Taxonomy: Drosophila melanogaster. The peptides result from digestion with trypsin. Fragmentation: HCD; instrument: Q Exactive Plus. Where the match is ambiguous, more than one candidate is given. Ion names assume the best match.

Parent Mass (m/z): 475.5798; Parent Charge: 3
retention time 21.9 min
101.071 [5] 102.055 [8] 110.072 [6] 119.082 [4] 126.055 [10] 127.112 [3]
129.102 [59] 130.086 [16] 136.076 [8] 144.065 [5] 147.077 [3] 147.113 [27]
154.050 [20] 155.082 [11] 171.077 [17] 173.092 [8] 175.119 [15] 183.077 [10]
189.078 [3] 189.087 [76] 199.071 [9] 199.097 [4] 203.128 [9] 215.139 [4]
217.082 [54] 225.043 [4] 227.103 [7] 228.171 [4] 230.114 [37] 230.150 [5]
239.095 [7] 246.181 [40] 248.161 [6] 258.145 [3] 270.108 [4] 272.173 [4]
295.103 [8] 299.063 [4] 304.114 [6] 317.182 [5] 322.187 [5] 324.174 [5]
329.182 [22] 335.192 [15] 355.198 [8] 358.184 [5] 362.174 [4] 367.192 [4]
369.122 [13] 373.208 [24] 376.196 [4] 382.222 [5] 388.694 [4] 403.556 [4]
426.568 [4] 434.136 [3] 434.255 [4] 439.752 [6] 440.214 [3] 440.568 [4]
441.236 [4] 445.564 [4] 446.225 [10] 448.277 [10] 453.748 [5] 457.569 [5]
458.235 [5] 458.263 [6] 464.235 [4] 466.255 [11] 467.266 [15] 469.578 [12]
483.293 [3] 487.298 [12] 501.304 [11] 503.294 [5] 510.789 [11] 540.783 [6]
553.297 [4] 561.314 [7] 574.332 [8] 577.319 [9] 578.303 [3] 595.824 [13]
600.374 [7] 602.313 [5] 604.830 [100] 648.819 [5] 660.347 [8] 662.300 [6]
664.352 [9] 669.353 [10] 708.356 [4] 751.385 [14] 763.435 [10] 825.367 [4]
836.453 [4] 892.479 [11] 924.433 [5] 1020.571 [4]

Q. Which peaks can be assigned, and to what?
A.
| m/z | ion |
|---|---|
| 147.113 | y1 |
| 373.208 | y3 |
| 501.304 | y4 |
| 600.374 | y5 |
| 763.435 | y6 |
| 382.222 | y6++ |
| 892.479 | y7 |
| 1020.571 | y8 |
| 510.789 | y8++ |
| 561.314 | y9++ |
| 604.830 | y10++ |
| 403.556 | y10+++ |
| 669.353 | y11++ |
| 217.082 | b2 |
| 304.114 | b3 |
| 662.300 | b6 |
| 825.367 | b7 |
| 924.433 | b8 |
| 129.102 | y1-H2O |
| 130.086 | y1-NH3 |
| 258.145 | y2-H2O |
| 355.198 | y3-H2O |
| 483.293 | y4-H2O |
| 595.824 | y10-H2O++ |
| 660.347 | y11-H2O++ |
| 199.071 | b2-H2O |
| 189.087 | a2 |
| 469.578 | p-H2O+++ |
| 227.103 | internal-PE |
| 228.171 | internal-VK |
| 230.150 | internal-TK |
| 317.182 | internal-STK |
| 446.225 | internal-ESTK |
| 102.055 | Imm-E |
| 136.076 | Imm-Y |

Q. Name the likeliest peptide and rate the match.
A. SESTKEYVKPEK
Confidence: firm